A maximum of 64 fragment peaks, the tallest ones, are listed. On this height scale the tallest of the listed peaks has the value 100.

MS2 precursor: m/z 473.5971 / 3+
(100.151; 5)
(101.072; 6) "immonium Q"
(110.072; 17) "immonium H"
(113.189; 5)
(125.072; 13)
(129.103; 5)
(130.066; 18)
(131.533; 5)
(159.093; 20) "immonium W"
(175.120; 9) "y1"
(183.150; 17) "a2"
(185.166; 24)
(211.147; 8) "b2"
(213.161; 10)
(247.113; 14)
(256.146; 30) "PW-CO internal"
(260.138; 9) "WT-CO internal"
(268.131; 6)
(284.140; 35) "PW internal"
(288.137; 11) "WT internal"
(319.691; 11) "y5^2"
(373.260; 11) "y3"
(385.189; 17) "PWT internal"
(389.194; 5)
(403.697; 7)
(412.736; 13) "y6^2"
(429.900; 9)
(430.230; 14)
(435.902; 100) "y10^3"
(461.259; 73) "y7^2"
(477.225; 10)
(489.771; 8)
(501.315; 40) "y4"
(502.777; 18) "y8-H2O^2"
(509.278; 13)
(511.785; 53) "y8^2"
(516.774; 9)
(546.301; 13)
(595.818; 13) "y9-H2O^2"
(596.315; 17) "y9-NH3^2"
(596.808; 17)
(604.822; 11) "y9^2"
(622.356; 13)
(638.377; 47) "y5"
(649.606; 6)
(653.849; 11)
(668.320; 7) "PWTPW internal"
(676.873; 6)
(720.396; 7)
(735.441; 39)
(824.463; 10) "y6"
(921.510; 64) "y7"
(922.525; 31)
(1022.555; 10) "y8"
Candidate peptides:
#1 LPWTPWHQVVR [secure]
Modifications: none
Matched intensity: 68%
Bonds covered: 9 of 10
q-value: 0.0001
Protein match: DUF499 domain-containing protein (GFC01_12375, A0A6N7ISI3)
Protein positions: 4-14
Neutral mass: 1417.769 Da
Order not fixed by the main ion series: none

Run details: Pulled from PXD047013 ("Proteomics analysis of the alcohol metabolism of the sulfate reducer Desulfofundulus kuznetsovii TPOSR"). The biological material was derived from Desulfofundulus sp. TPOSR. Sample details: strain: TPOSR (DSM 110707); genome: GCF_011393055.1; material: cells; treatment: lactate (20 mM) as electron donor; time: mid-exponential phase. The sample was digested using trypsin. Precursors were fragmented using HCD; instrument: Orbitrap Exploris 480.